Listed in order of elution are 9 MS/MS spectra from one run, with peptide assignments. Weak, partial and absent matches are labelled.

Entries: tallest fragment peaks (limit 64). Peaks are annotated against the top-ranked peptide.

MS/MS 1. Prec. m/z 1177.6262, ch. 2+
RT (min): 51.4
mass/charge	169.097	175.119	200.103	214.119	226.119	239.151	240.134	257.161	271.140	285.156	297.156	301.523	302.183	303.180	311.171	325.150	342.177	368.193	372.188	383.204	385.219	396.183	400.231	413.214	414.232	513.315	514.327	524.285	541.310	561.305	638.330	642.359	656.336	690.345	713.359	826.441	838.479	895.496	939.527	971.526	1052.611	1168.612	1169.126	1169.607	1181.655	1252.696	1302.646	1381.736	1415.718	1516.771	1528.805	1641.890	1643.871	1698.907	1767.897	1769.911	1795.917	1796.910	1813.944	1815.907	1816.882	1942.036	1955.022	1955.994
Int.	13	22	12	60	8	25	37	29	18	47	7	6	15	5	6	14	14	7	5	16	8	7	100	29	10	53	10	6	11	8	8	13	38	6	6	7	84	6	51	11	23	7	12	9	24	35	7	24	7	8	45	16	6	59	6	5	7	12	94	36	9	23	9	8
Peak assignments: y1 at 175.119, y2 at 303.180, y3 at 400.231, y4 at 513.315, y5 at 642.359, y7 at 838.479, y8 at 939.527, y9 at 1052.611, y10 at 1181.655, y11 at 1252.696, y12 at 1381.736, y13 at 1528.805, y14 at 1641.890, y15 at 1698.907, y16 at 1813.944, y17 at 1942.036, y17++ at 971.526, b3 at 214.119, b4 at 285.156, b5 at 413.214, b6 at 541.310, b7 at 656.336, b8 at 713.359, b9 at 826.441, b13 at 1302.646, b14 at 1415.718, b15 at 1516.771, b19 at 1955.022, y3-NH3 at 383.204, y16-H2O at 1795.917, y16-NH3 at 1796.910, b6-NH3 at 524.285, b7-H2O at 638.330, a4 at 257.161, a5 at 385.219, precursor-H2O++ at 1168.612, int. AQ at 200.103, int. PQ at 226.119, int. AAQ at 271.140, int. AAAQ at 342.177, int. QKN[Deamidated] at 372.188, int. KN[Deamidated]GL at 414.232
Proposed peptides: {"AAAAQKN[Deamidated]GLFEAEITPVEIPQR": "fair", "AAAAQKN[Deamidated]GIFEAEITPVEIPQR": "speculative"}
The sequence fits with Ile and with Leu.
Observed mass: 2353.238 Da

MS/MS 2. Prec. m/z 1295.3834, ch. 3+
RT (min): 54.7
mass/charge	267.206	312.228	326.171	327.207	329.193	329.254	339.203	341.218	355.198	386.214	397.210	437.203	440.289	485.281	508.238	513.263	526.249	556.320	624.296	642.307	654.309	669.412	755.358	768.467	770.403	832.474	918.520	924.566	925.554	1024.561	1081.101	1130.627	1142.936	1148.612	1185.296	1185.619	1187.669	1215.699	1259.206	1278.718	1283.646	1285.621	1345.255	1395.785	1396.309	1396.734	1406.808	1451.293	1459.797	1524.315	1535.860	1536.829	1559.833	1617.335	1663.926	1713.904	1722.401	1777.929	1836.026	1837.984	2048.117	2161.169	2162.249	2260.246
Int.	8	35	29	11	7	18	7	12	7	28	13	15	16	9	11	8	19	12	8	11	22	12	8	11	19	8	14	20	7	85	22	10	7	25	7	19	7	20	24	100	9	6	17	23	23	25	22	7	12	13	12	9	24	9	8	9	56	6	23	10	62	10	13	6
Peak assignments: y3 at 329.193, y4 at 386.214, y5 at 485.281, y6 at 556.320, y7 at 669.412, y8 at 768.467, y10 at 924.566, y13 at 1278.718, y14 at 1406.808, y15 at 1535.860, y16 at 1663.926, y16++ at 832.474, y18++ at 918.520, y20++ at 1024.561, y21 at 2161.169, y21++ at 1081.101, y22 at 2260.246, y22++ at 1130.627, y24++ at 1215.699, y25++ at 1259.206, y27++ at 1345.255, y28++ at 1395.785, y29++ at 1459.797, y30++ at 1524.315, y31++ at 1559.833, y32++ at 1617.335, y34++ at 1722.401, b3 at 312.228, b4 at 440.289, b18 at 1836.026, b20 at 2048.117, y29-NH3++ at 1451.293, y34-NH3++ at 1713.904, y35-NH3++ at 1777.929, int. PLD at 326.171, int. QPL at 339.203, int. LAVG at 341.218, int. EKP at 355.198, int. PLDA at 397.210, int. PDTAK at 513.263, int. PLDAE at 526.249, int. PDTAKE at 642.307, int. PLDAEQ at 654.309
Proposed peptides: {"IVVQPLDAEQTTASGLVIPDTAKEKPQEGVVLAVGPGR via the M+1 peak": "firm"}
Molecular formula: C171H288N46O56 | Theoretical neutral mass: 3882.1102 Da | Observed mass: 3883.128 Da (M+1 peak)

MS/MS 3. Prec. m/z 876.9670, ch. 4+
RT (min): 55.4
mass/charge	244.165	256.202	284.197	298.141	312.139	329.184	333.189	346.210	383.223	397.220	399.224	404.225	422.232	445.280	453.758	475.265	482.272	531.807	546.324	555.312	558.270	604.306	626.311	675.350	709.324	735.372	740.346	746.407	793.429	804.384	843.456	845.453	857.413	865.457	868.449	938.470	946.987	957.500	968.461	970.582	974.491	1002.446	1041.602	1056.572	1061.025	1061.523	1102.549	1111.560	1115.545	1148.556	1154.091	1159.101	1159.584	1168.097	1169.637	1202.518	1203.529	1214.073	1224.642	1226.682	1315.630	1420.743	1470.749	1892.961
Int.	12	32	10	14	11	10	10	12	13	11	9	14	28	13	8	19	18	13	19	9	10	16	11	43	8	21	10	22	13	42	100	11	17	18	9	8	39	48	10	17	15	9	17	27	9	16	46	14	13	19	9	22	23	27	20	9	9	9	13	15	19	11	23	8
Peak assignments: y3 at 346.210, y4 at 445.280, y5 at 546.324, y7 at 746.407, y8 at 843.456, y8++ at 422.232, y9 at 957.500, y10 at 1056.572, y11 at 1169.637, b7 at 793.429, b7++ at 397.220, b8++ at 453.758, b9++ at 482.272, b10++ at 531.807, b14 at 1420.743, b17++ at 865.457, b18 at 1892.961, b18++ at 946.987, b20++ at 1061.025, b21++ at 1111.560, b22++ at 1168.097, b23++ at 1224.642, y3-NH3 at 329.184, b18-NH3++ at 938.470, b21-H2O++ at 1102.549, b22-H2O++ at 1159.101, b22-NH3++ at 1159.584, b28-H2O++ at 1470.749, int. GII at 284.197, int. PAE at 298.141, int. PAETVQ at 626.311, b20++ iso1 at 1061.523
Proposed peptides: {"LTDRHGIIGVGSVDATHYPMTLIVNPAETVQAK via the M+1 peak": "firm"}
Molecular formula: C154H251N43O48S | Theoretical neutral mass: 3502.8242 Da | Observed mass: 3503.839 Da (M+1 peak)

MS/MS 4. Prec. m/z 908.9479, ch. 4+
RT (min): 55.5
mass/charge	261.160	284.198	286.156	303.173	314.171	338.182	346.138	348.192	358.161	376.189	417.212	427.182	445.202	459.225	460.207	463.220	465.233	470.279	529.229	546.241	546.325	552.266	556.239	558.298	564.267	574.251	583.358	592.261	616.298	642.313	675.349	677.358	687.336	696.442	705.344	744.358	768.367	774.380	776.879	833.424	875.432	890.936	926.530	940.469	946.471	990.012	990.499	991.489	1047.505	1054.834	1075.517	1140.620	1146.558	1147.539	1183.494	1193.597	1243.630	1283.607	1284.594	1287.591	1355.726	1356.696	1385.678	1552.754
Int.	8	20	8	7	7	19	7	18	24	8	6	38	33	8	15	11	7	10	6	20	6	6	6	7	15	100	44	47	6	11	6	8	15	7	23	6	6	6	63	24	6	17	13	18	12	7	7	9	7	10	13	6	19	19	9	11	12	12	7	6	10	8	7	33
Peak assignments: y4 at 546.325, y5 at 675.349, y5++ at 338.182, y7 at 875.432, y8 at 946.471, y9 at 1075.517, y10 at 1146.558, y11 at 1283.607, y11++ at 642.313, y14 at 1552.754, y14++ at 776.879, y15++ at 833.424, y16++ at 890.936, y17++ at 940.469, y18++ at 990.012, y19++ at 1047.505, y23++ at 1287.591, b3 at 284.198, b4 at 470.279, b12 at 1243.630, y8-NH3++ at 465.233, y14-NH3++ at 768.367, int. DVV at 314.171
Proposed peptides: {"ALVWSAEATKGEMYDVVDIPATHAEAAEEWRGK via the M+2 peak": "firm"}
Molecular formula: C161H244N42O52S | Theoretical neutral mass: 3629.7460 Da | Observed mass: 3631.762 Da (M+2 peak)

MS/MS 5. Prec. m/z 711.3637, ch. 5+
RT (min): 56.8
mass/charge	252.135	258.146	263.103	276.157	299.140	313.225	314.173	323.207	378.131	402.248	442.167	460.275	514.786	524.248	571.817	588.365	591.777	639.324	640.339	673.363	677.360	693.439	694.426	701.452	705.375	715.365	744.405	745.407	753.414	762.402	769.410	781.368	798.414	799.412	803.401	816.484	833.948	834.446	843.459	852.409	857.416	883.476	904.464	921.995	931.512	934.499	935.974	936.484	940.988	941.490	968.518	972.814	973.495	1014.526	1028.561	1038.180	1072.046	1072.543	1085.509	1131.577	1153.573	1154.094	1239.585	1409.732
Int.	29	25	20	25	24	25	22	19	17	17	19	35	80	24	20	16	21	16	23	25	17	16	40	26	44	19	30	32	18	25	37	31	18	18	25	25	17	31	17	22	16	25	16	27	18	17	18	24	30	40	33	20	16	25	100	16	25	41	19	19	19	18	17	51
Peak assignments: y2 at 276.157, y4 at 460.275, y5 at 588.365, y6 at 701.452, y7 at 816.484, y8 at 931.512, y9 at 1028.561, y9++ at 514.786, y12 at 1409.732, y12++ at 705.375, y13++ at 769.410, y14++ at 833.948, y15++ at 883.476, y16++ at 940.988, y17++ at 1014.526, y18++ at 1072.046, y19++ at 1153.573, y24+++ at 972.814, y26+++ at 1038.180, y2-H2O at 258.146, b4-H2O at 323.207, int. GPP at 252.135, int. DF at 263.103, int. LKA at 313.225, int. AIE at 314.173, int. DFD at 378.131, y14++ iso1 at 834.446, y16++ iso1 at 941.490, y18++ iso1 at 1072.543
Proposed peptides: {"LGIGPPVKDGFYYDFDVEKPFHPDDLKAIEK via the M+3 peak": "good"}
Molecular formula: C168H245N37O48 | Theoretical neutral mass: 3548.7868 Da | Observed mass: 3551.782 Da (M+3 peak)

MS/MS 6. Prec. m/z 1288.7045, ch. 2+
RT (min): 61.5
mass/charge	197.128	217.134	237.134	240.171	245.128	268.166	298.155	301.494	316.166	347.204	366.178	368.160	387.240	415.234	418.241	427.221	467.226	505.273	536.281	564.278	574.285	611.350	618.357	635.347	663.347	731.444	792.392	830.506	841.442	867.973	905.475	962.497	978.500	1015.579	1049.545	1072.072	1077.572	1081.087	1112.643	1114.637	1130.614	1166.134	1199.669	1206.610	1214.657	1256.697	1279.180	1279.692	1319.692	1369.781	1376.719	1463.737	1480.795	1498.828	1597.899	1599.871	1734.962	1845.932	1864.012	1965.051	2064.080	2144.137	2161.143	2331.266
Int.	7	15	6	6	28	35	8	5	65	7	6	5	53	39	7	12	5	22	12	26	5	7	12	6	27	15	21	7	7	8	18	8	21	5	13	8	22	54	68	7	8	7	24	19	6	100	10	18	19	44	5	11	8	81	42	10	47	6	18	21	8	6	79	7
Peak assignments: y3 at 347.204, y4 at 418.241, y5 at 505.273, y6 at 618.357, y7 at 731.444, y8 at 830.506, y10 at 1015.579, y11 at 1112.643, y12 at 1199.669, y13 at 1256.697, y14 at 1369.781, y15 at 1498.828, y16 at 1597.899, y17 at 1734.962, y17++ at 867.973, y18 at 1864.012, y19 at 1965.051, y20 at 2064.080, y21 at 2161.143, y21++ at 1081.087, y22++ at 1130.614, y23 at 2331.266, y23++ at 1166.134, y24++ at 1214.657, b2 at 245.128, b3 at 316.166, b4 at 415.234, b6 at 611.350, b8 at 841.442, b9 at 978.500, b10 at 1077.572, b11 at 1206.610, b12 at 1319.692, b13 at 1376.719, b14 at 1463.737, y15-H2O at 1480.795, y21-NH3 at 2144.137, y21-H2O++ at 1072.072, b3-H2O at 298.155, a2 at 217.134, a4 at 387.240, precursor-H2O++ at 1279.180, precursor-NH3++ at 1279.692, int. VP at 197.128, int. HV at 237.134, int. PAV at 268.166, int. EHV at 366.178, int. PVTE at 427.221, int. VTEH at 467.226, int. PVTEH at 564.278, int. PVTEHV at 663.347
Proposed peptides: {"FPAVPVTEHVEIGSPGQVLLSAATR via the M+1 peak": "firm"}
Molecular formula: C116H187N31O35 | Theoretical neutral mass: 2574.3806 Da | Observed mass: 2575.394 Da (M+1 peak)

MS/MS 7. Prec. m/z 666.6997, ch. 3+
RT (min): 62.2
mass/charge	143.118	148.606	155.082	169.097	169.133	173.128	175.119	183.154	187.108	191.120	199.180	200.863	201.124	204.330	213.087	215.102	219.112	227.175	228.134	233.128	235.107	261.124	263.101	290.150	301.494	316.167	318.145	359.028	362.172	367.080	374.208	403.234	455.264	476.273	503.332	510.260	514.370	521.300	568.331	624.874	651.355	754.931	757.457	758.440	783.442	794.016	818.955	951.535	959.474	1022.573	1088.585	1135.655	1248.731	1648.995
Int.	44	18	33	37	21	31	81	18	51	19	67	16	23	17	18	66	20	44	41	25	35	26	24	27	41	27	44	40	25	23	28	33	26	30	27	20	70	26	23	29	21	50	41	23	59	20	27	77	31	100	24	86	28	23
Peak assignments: y1 at 175.119, y4 at 514.370, y6 at 757.457, y7 at 951.535, y7++ at 476.273, y8 at 1022.573, y9 at 1135.655, y9++ at 568.331, y10 at 1248.731, y10++ at 624.874, y12++ at 754.931, y13++ at 783.442, y14++ at 818.955, b2 at 215.102, b3 at 362.172, a2 at 187.108, int. GP at 155.082, int. FA-CO at 191.120, int. LL-CO at 199.180, int. FA at 219.112, int. LL at 227.175, int. PY-CO at 233.128, int. DF-CO at 235.107, int. PY at 261.124, int. DF at 263.101, int. GPY at 318.145, int. PYL at 374.208
Proposed peptides: {"VDFAGPYLLAH[Carbamidomethyl]QDLLIR": "good"}
Molecular formula: C93H144N24O25 | Theoretical neutral mass: 1997.0734 Da | Precursor mass error: +1.9 ppm | Observed mass: 1997.077 Da

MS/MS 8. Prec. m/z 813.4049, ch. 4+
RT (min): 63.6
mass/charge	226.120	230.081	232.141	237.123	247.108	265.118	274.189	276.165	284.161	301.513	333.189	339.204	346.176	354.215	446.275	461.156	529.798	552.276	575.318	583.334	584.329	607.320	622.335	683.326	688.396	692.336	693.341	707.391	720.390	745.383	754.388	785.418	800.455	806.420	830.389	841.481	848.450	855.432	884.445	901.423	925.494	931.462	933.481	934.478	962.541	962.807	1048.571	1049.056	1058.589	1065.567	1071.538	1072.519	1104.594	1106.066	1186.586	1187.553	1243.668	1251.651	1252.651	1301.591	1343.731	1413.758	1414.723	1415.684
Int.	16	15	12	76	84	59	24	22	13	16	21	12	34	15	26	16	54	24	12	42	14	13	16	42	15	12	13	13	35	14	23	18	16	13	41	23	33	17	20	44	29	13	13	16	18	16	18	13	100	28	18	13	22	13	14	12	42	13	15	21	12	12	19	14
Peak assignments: y3 at 333.189, y4 at 446.275, y5 at 583.334, y6 at 720.390, y7 at 848.450, y9 at 1058.589, y9++ at 529.798, y11 at 1243.668, y11++ at 622.335, y13++ at 707.391, y17++ at 925.494, y19++ at 1048.571, y20++ at 1106.066, b2 at 265.118, b2-H2O at 247.108, b3-H2O at 346.176, a2 at 237.123, int. QP at 226.120, int. QPL at 339.204, int. TDED at 461.156
Proposed peptides: {"YTVTDEDTLDFVHDLAAVGQPLQHHLSAR via the M+2 peak": "good"}
Molecular formula: C143H218N40O47 | Theoretical neutral mass: 3247.5898 Da | Observed mass: 3249.590 Da (M+2 peak)

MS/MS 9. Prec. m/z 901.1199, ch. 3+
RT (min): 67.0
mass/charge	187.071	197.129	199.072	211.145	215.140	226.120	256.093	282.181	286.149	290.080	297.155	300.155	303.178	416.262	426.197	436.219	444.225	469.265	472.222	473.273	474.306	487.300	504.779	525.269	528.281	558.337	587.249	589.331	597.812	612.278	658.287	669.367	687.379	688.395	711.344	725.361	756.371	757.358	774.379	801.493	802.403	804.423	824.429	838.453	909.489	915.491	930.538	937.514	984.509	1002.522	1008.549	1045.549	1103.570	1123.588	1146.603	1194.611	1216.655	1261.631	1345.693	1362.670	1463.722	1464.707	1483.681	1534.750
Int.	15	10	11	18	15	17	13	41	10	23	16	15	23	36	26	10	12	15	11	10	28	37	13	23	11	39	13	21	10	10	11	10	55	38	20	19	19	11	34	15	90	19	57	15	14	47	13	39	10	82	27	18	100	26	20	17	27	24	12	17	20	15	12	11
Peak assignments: y2 at 303.178, y3 at 416.262, y4 at 487.300, y5 at 558.337, y6 at 687.379, y7 at 802.403, y8 at 915.491, y9 at 1002.522, y10 at 1103.570, y11 at 1216.655, y12 at 1345.693, b2 at 197.129, b5 at 525.269, b6 at 711.344, b7 at 824.429, b8 at 937.514, b9 at 1008.549, b10 at 1123.588, b11 at 1194.611, b13 at 1483.681, y2-NH3 at 286.149, y6-H2O at 669.367, y9-H2O at 984.509, int. AD at 187.071, int. IT at 215.140, int. PQ at 226.120, int. C[Carbamidomethyl]E at 290.080, int. PQA at 297.155, int. LAD at 300.155, int. PQAE at 426.197, int. PQAEW at 612.278, int. PQAEWL at 725.361
Proposed peptides: {"VPQAEWLLADAC[Carbamidomethyl]EITSLDEAALQR via the M+2 peak": "firm"}
Molecular formula: C117H187N31O40S | Theoretical neutral mass: 2698.3272 Da | Observed mass: 2700.338 Da (M+2 peak)

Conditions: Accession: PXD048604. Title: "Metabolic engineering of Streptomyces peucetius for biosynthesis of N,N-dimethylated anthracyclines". The sample material stems from Streptomyces peucetius subsp. caesius. Biomass lysed in SDS buffer, chloroform-methanol precipitation, RapiGest, DTT/iodoacetamide, trypsin digestion, StageTip C18 desalting; nanoLC (HSS T3 C18) on Q Exactive HF, positive DDA, MaxQuant LFQ. The peptides result from digestion with trypsin. Which instrument and fragmentation? Q Exactive HF and HCD.